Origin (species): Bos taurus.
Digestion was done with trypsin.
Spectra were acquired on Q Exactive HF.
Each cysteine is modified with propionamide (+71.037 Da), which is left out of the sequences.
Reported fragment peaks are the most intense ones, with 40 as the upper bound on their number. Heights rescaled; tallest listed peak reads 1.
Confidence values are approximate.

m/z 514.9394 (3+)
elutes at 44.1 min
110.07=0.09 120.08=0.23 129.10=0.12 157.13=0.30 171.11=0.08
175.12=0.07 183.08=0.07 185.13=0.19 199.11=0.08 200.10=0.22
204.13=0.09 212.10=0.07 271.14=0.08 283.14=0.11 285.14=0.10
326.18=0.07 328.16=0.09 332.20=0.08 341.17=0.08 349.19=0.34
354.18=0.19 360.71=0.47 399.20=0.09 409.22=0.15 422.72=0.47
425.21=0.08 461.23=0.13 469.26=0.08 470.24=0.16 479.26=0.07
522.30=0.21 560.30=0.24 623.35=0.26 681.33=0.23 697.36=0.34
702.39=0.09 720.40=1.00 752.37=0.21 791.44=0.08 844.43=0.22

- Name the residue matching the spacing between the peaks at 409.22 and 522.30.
  Gap 113.08: leucine or isoleucine (L/I), residue mass 113.08.

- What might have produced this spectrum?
  AQQAAPGGAAPTIFSR (confidence 99%)

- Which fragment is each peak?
  y6 = 720.40, y6++ = 360.71, y5 = 623.35, b8 = 681.33, imm(F) = 120.08, b2 = 200.10, b9 = 752.37, y4 = 522.30, int. PGGAA = 354.18, b5 = 470.24, y3 = 409.22, int. APGG = 283.14, b4 = 399.20, b3 = 328.16, y6-H2O = 702.39, int. PT-CO = 171.11, int. QAA = 271.14, y7 = 791.44, int. PT = 199.11, int. PGG = 212.10, y1 = 175.12, b2-NH3 = 183.08

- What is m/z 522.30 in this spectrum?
  m/z 522.30 is identified as y4, representing the last 4 residues (IFSR), charge 1+.

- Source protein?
  Adenosine 5'-monophosphoramidase HINT2 (HINT2, Q8SQ21), residues 43 to 58.